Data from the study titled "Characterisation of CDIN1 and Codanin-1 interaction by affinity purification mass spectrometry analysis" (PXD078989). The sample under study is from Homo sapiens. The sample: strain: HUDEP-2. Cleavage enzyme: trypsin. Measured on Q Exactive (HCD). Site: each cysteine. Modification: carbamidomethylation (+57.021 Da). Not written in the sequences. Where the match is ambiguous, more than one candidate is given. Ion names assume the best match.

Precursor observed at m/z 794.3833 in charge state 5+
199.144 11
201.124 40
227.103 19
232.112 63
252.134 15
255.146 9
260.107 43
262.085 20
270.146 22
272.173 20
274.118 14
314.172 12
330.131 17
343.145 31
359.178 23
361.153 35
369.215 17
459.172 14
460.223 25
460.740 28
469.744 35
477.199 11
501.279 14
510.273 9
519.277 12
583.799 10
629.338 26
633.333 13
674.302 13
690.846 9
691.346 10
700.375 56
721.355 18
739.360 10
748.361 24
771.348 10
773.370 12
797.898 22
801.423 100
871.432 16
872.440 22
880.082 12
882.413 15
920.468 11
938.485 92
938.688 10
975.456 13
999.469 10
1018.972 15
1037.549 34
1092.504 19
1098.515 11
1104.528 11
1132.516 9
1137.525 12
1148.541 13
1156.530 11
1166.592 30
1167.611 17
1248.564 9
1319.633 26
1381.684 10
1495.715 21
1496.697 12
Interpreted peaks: no assignments
Putative peptide: not identified
Measured neutral mass: 3966.880 Da